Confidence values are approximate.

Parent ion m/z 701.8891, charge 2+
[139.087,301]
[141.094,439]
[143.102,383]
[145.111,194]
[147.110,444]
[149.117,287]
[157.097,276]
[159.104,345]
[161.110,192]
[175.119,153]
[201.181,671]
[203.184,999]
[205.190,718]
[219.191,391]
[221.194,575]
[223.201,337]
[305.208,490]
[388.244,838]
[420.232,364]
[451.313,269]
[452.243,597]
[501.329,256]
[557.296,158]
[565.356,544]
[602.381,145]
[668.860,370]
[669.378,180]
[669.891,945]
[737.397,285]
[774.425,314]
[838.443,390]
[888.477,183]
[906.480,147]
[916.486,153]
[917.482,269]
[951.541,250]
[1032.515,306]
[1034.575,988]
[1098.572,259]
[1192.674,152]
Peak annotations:
305.208: tag ion
451.313: y_1
452.243: b_1
501.329: b_2-CH4SO
565.356: y_2
669.891: parent-CH4SO²⁺
737.397: y_4
774.425: b_5-CH4SO
838.443: b_5
951.541: y_6
Match: (+304.21)-M(+15.99)ITGDNK(+304.21), probability 98%
Modifications: an iTRAQ 8-plex tag on the N-terminus, oxidation on M1 and an iTRAQ 8-plex tag on K7 | Calculated monoisotopic mass: 1401.7747 Da | Bonds covered: 4 of 6 | Neutral mass: 1401.764 Da

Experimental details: The sample was prepared from Sus scrofa domesticus. Digest: trypsin. MS2 spectra: HCD, acquired on Orbitrap Fusion.